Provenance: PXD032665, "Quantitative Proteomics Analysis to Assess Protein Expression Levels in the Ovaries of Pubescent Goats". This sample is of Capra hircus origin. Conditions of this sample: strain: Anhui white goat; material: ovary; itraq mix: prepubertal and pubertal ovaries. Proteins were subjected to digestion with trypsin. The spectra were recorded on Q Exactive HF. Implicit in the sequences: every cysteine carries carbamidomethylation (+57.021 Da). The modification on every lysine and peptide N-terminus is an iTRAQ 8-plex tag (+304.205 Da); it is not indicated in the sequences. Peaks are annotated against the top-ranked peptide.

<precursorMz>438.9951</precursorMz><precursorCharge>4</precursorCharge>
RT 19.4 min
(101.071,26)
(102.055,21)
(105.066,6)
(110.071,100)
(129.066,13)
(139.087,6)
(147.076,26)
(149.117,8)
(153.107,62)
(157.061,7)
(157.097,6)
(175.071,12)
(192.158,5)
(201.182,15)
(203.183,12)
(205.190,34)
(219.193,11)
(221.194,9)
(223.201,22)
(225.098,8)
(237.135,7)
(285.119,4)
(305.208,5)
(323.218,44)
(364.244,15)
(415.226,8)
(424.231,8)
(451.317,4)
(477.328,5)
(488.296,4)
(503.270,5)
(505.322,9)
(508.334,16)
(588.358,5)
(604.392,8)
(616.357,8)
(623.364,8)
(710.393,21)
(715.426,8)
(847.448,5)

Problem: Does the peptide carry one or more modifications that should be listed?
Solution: None to report.

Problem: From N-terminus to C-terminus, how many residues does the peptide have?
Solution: 11 amino acid residues.

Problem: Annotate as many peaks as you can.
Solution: imm H at 110.071 | imm Q at 101.071 | y4+ at 710.393 | y2+ at 508.334 | a1+ at 364.244 | y5++ at 424.231 | y5-H2O++ at 415.226 | y3+ at 623.364 | y5+ at 847.448 | y1+ at 451.317

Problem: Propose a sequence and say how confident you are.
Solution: SSQSLVHSDGK - 99%

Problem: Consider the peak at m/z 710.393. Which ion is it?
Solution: m/z 710.393 is labelled y4+, which refers to the last 4 residues (SDGK), charge 1+.

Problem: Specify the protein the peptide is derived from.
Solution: Ig-like domain-containing protein (A0A452EVZ5), residues 45 to 55.

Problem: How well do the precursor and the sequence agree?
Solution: Error in ppm: -6.5 (calculated m/z 438.9980).